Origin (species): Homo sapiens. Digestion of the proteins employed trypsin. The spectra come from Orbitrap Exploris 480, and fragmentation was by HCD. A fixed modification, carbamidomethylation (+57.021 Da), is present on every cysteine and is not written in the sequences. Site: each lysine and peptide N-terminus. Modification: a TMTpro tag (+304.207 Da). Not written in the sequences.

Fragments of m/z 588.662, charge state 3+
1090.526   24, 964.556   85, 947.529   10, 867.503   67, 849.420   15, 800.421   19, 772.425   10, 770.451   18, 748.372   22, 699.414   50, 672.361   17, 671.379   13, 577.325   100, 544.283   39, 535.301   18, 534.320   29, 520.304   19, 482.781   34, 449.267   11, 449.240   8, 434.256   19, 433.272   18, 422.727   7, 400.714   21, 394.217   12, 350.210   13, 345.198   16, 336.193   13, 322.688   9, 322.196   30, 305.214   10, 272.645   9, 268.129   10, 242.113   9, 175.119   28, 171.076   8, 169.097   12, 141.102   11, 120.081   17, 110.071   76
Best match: QTHQ(deam)PPAPNSLIR, 98%
Modifications: deamidation on Q4
Theoretical neutral mass: 1762.9651 Da
Intensity explained: 59%
Cleavages seen: 8 of 12
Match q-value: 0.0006
Taxon: Homo sapiens
Observed mass: 1762.964 Da
Fragment matches:
1090.526   24 "?", 964.556   85 "y9", 947.529   10 "y9-17", 867.503   67 "y8", 849.420   15 "?", 800.421   19 "b4", 772.425   10 "a4", 770.451   18 "y7", 748.372   22 "?", 699.414   50 "y6", 672.361   17 "?", 671.379   13 "b3", 577.325   100 "?", 544.283   39 "?", 535.301   18 "?", 534.320   29 "b2", 520.304   19 "?", 482.781   34 "y9^2", 449.267   11 "?", 449.240   8 "b5^2", 434.256   19 "y8^2", 433.272   18 "b1", 422.727   7 "?", 400.714   21 "b4^2", 394.217   12 "?", 350.210   13 "y6^2", 345.198   16 "?", 336.193   13 "b3^2", 322.688   9 "?", 322.196   30 "?", 305.214   10 "tag ion", 272.645   9 "?", 268.129   10 "?", 242.113   9 "?", 175.119   28 "y1", 171.076   8 "?", 169.097   12 "internal PA", 141.102   11 "internal PA-28", 120.081   17 "?", 110.071   76 "Imm-H"